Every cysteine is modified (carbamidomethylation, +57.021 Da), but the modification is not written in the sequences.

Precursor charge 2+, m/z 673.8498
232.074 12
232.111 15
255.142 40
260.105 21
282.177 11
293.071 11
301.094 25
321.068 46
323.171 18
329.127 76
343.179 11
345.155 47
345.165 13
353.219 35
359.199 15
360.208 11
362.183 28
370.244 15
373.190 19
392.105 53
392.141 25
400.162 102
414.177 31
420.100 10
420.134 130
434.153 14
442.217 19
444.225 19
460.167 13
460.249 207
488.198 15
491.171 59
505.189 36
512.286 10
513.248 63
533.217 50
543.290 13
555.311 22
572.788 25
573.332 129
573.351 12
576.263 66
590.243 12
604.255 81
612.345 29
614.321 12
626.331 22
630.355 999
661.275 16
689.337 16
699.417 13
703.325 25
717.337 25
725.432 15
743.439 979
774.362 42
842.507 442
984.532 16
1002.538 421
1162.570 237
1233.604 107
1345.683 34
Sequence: IACCVIGITSPR (prob. 0.99)
Formula: C56H99N17O17S2
Theoretical neutral mass: 1345.6846 Da
Bonds covered: 9 of 11
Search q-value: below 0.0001
Measured neutral mass: 1345.685 Da
Order taken from the database: S10-R12
Marked peaks:
232.07	int(AC)
232.11	int(CV-CO)
255.14	y2-NH3
260.11	int(CV)
293.07	int(CC-CO)
321.07	int(CC)
345.16	b3
359.20	y3
373.19	int(CVI)
392.11	int(ACC)
420.13	int(CCV)
460.25	y4
491.17	int(ACCV)
505.19	b4
533.22	int(CCVI)
572.79	y10-H2O++
573.33	y5
576.26	a5
604.26	b5
612.35	y6-H2O
630.36	y6
717.34	b6
725.43	y7-H2O
743.44	y7
774.36	b7
842.51	y8
984.53	y9-H2O
1002.54	y9
1162.57	y10
1233.60	y11

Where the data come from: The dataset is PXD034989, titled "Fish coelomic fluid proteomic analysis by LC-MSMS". The proteins had been digested by trypsin. Instrument: timsTOF Pro.